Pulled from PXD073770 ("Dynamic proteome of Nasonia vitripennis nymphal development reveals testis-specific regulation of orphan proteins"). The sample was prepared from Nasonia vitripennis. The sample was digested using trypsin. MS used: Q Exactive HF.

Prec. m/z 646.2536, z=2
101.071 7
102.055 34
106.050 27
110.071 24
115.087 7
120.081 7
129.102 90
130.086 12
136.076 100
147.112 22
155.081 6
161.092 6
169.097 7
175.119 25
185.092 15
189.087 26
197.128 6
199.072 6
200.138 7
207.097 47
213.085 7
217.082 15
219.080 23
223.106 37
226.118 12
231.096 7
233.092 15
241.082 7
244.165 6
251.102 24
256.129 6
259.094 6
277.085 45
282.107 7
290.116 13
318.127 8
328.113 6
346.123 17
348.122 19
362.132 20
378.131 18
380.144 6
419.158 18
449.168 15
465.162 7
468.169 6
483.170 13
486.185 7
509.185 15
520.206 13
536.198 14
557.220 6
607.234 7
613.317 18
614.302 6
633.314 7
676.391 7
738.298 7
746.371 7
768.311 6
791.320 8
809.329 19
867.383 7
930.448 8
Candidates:
#1 YSEESAAAM[+15.9949]ETS (very strong, 99%)
Modified residues: oxidation on M9 | Mass error: +0.4 ppm | Backbone bonds with an ion: 7 of 11 | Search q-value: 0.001 | Precursor neutral mass: 1290.493 Da | Order not shown by the fragments: Y1-S2, S5-A7, M9-E10
Peak annotations: Y immonium (136.076); y2+ (207.097); a2+ (223.106); E immonium (102.055); y1+ (106.050); y2-H2O+ (189.087); b2+ (251.102); b3-H2O+ (362.132); b8+ (809.329); internal AM[+15.9949]E (348.122); internal M[+15.9949]ET (378.131); internal AAM[+15.9949]E (419.158); internal SEE (346.123); b2-H2O+ (233.092); internal AM[+15.9949]ET (449.168); b4+ (509.185); y5-H2O+ (536.198); y4+ (483.170); internal AAM[+15.9949] (290.116); y3-H2O+ (318.127); b8-H2O+ (791.320); y6-H2O+ (607.234); b7+ (738.298); y4-H2O+ (465.162); b3+ (380.144); internal SEE-H2O (328.113)